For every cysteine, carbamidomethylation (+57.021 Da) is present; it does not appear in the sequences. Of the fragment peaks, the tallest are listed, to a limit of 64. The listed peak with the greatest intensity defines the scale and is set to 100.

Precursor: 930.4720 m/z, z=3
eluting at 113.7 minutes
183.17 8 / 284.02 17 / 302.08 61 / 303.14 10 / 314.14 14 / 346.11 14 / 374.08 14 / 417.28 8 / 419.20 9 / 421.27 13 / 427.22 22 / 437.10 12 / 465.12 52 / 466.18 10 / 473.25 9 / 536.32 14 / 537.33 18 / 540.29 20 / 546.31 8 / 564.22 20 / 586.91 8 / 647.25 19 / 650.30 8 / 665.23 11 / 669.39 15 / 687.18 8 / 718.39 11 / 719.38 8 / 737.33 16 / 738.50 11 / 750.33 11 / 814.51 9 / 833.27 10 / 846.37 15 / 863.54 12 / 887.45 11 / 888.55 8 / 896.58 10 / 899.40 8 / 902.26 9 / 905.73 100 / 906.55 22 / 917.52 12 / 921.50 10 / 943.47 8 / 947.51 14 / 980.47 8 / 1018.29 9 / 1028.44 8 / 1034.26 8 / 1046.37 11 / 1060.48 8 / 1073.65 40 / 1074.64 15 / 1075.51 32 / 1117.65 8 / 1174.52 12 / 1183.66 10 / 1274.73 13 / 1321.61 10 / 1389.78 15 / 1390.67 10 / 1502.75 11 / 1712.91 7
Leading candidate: (fo)-DSAYVTWEPPIIDGGSPIINYVVQK (80%); or DS(fo)AYVTWEPPIIDGGSPIINYVVQK (5%)
The doubt is over which residue is modified.
Protein match: Titin (TTN, Q8WZ42); Protein positions: 20728-20752; Species: Homo sapiens
Interpreted peaks for the first candidate:
183.17 8 [unknown] / 284.02 17 [b3-H2O+] / 302.08 61 [b3+] / 303.14 10 [unknown] / 314.14 14 [unknown] / 346.11 14 [unknown] / 374.08 14 [y3+] / 417.28 8 [unknown] / 419.20 9 [unknown] / 421.27 13 [unknown] / 427.22 22 [unknown] / 437.10 12 [unknown] / 465.12 52 [b4+] / 466.18 10 [b4+ iso1] / 473.25 9 [y4+] / 536.32 14 [unknown] / 537.33 18 [y9++] / 540.29 20 [unknown] / 546.31 8 [b5-H2O+] / 564.22 20 [b5+] / 586.91 8 [unknown] / 647.25 19 [b6-H2O+] / 650.30 8 [unknown] / 665.23 11 [b6+] / 669.39 15 [unknown] / 687.18 8 [unknown] / 718.39 11 [unknown] / 719.38 8 [unknown] / 737.33 16 [unknown] / 738.50 11 [unknown] / 750.33 11 [y6+] / 814.51 9 [unknown] / 833.27 10 [b7-H2O+] / 846.37 15 [y7-NH3+] / 863.54 12 [y7+] / 887.45 11 [unknown] / 888.55 8 [unknown] / 896.58 10 [y17-H2O++] / 899.40 8 [unknown] / 902.26 9 [unknown] / 905.73 100 [y17++] / 906.55 22 [unknown] / 917.52 12 [unknown] / 921.50 10 [unknown] / 943.47 8 [unknown] / 947.51 14 [unknown] / 980.47 8 [b8+] / 1018.29 9 [unknown] / 1028.44 8 [unknown] / 1034.26 8 [unknown] / 1046.37 11 [unknown] / 1060.48 8 [unknown] / 1073.65 40 [y9+] / 1074.64 15 [y9+ iso1] / 1075.51 32 [unknown] / 1117.65 8 [unknown] / 1174.52 12 [b10+] / 1183.66 10 [unknown] / 1274.73 13 [y12+] / 1321.61 10 [unknown] / 1389.78 15 [y13+] / 1390.67 10 [y13+ iso1] / 1502.75 11 [y14+] / 1712.91 7 [y16+]

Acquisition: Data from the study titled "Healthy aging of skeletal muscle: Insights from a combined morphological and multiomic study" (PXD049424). The sample originates from Homo sapiens. Cleavage enzyme: trypsin. Data were collected with HCD fragmentation on Orbitrap Fusion Lumos. Fragment masses are of low resolution, good to about 0.5 m/z.